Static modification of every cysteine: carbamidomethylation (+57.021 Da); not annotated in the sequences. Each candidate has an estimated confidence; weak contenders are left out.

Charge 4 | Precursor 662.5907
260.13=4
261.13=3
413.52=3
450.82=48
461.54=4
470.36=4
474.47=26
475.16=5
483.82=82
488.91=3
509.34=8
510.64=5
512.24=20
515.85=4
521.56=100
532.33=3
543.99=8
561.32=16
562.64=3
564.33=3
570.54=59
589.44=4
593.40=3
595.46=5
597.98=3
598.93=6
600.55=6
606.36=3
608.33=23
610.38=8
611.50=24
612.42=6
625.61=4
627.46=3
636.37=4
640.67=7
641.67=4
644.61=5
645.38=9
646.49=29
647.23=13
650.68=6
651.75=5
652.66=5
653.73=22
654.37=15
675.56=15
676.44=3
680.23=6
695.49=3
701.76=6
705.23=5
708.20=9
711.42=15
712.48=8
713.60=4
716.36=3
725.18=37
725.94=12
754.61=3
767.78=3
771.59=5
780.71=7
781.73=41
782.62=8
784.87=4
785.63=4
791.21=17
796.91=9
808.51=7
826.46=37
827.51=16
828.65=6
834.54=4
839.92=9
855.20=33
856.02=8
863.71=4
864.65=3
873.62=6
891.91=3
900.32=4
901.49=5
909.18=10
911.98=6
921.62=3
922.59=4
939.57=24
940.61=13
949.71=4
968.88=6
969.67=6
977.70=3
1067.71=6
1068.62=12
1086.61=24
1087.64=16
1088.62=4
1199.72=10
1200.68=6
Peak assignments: 509.34 y4; 610.38 y5; 711.42 y6; 826.46 y7; 939.57 y8; 1086.61 y9; 1199.72 y10; 796.91 y20³⁺; 260.13 b2; 695.49 b6; 611.50 b10²⁺; 675.56 b11²⁺; 450.82 b11³⁺; 725.18 b12²⁺; 483.82 b12³⁺; 781.73 b13²⁺; 521.56 b13³⁺; 855.20 b14²⁺; 570.54 b14³⁺; 608.33 b15³⁺; 1068.62 y9-H2O; 712.48 y6 13C; 827.51 y7 13C; 940.61 y8 13C; 1087.64 y9 13C; 1200.68 y10 13C
Match: MKQGIHPEYHQVIFLDTTTNFK (confident)
Modifications: none
Formula: C121H183N31O34S
Monoisotopic mass: 2646.3264 Da
Share of listed intensity explained: 58%
Bond coverage: 11 of 21
Protein: Large ribosomal subunit protein bL31B (rpmE2, A6QIW4)
Stretches of unproven order: M1-K2, Q3-H6, P7-H10, T19-K22

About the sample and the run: Taxonomy: Staphylococcus aureus subsp. aureus str. Newman. The sample: strain: Newman; material: cells; medium: chemically defined medium without methionine; treatment: methionine addition after methionine deprivation; dose: 10 mM methionine; time: 240 min after methionine addition; method: Orbitrap Elite, label-free. The sample was digested using trypsin. Peptide fragmentation: CID. Fragment masses are of low resolution, good to about 0.5 m/z.